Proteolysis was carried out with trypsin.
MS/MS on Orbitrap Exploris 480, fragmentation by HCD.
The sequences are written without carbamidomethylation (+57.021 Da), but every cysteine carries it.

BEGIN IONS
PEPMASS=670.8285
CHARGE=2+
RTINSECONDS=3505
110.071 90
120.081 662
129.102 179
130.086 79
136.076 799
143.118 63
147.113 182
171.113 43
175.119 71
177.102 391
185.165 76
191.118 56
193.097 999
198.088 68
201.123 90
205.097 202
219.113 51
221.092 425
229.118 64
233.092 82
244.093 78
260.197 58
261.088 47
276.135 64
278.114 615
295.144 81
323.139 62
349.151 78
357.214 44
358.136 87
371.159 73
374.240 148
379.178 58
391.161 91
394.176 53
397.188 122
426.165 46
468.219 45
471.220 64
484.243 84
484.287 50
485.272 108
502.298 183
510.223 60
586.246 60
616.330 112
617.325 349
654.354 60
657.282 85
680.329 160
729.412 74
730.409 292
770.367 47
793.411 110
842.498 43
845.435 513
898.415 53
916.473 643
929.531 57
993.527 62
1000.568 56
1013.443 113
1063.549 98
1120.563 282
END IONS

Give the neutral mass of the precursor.
Result 1339.642 Da; calc: (m/z − 1.00728) × 2.

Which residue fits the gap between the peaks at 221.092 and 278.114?
A difference of 57.022 is observed; it matches glycine (G), residue mass 57.021.

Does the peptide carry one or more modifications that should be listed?
None to report.

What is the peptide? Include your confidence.
GYGFADIDQNIK
Posterior probability: 0.99

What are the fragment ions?
F immonium	120.081
y1-H2O	129.102
y1-NH3	130.086
Y immonium	136.076
y1	147.113
int. GF-CO	177.102
int. FA-CO	191.118
a2	193.097
int. DI-CO	201.123
int. GF	205.097
int. FA	219.113
b2	221.092
int. DI	229.118
int. DQ	244.093
y2	260.197
int. GFA	276.135
b3	278.114
y3-NH3	357.214
int. DQN	358.136
y3	374.240
int. GFAD	391.161
int. IDQN	471.220
y4-H2O	484.287
y4-NH3	485.272
y4	502.298
y5	617.325
y6	730.409
y7	845.435
y8	916.473
y9	1063.549
y10	1120.563

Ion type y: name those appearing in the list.
y1, y2, y3, y4, y5, y6, y7, y8, y9 and y10.

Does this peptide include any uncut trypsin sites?
None.

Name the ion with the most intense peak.
At m/z 193.097 the ion is a2, which denotes the first 2 residues (GY), charge 1+, minus CO.